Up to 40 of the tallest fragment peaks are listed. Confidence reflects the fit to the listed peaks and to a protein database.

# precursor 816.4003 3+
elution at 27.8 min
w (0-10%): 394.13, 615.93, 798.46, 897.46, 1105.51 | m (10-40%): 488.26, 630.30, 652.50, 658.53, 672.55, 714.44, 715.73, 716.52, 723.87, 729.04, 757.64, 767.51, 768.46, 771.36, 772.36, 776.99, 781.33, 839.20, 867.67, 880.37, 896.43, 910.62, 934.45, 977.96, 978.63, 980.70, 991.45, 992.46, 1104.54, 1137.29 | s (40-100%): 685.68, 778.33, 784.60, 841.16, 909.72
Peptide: DYDVHHLHRGLLGYGPESPER
How sure: 99%
Competing matches: none
Modified residues: none; Elemental formula: C108H159N33O33; Theoretical neutral mass: 2446.1778 Da; Precursor error: +0.5 ppm; Bonds covered: 15 of 20; Residues the ladder does not order: H8-G10, P16-E17, S18-E20
Fragment ions: 488.26 [y4] | 714.44 [y6 +PE] | 771.36 [y7 +G] | 934.45 [y8 +Y] | 991.45 [y9 +G] | 1104.54 [y10 +L] | 784.60 [y14++] | 841.16 [y15++ +L] | 909.72 [y16++ +H] | 977.96 [y17++ +H] | 652.50 [y17+++] | 685.68 [y18+++ +V] | 723.87 [y19+++ +D] | 778.33 [y20+++ +Y] | 394.13 [b3 +DYD] | 630.30 [b5 +VH] | 880.37 [b7 +HL] | 615.93 [b10++ +HRG] | 672.55 [b11++ +L] | 729.04 [b12++ +L] | 757.64 [b13++ +G] | 839.20 [b14++ +Y] | 867.67 [b15++ +G] | 980.70 [b17++ +PE] | 1137.29 [b20++ +SPE] | 715.73 [y13++ or b19+++] | 992.46 [y9 13C] | 1105.51 [y10 13C]

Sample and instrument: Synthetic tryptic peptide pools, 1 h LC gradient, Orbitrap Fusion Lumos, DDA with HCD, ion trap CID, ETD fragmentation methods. For these spectra the fragmentation method was CID. Expect fragment mass errors of up to 0.5 m/z. These are synthetic peptides, not a digest.